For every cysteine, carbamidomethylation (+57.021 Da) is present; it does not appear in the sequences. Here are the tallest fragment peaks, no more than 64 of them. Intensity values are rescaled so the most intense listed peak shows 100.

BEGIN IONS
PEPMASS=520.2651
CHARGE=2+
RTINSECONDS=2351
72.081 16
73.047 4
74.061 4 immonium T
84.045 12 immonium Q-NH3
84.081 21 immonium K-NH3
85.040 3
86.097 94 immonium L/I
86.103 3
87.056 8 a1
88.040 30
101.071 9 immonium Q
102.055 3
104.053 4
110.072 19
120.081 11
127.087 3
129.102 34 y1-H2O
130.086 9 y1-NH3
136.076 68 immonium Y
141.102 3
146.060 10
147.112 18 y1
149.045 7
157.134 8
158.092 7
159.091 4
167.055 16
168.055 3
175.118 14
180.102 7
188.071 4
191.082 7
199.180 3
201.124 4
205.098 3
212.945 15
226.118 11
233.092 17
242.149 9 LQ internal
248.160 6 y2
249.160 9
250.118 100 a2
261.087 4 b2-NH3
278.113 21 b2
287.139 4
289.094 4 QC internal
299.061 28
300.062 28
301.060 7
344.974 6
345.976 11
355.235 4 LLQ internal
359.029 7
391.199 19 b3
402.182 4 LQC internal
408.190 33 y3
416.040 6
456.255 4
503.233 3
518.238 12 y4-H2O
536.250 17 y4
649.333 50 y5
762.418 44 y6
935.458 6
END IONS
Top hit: NYLLQCTK, 0.99
Modified residues: only the fixed ones
Formula: C45H74N12O14S
Mass error: -1.1 ppm
Explained intensity: 63%
Residues the ladder does not order: N1-Y2

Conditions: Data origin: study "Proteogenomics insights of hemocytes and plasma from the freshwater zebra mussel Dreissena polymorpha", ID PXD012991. Source organism: Dreissena polymorpha. The digesting enzyme was trypsin. Spectra from Q Exactive.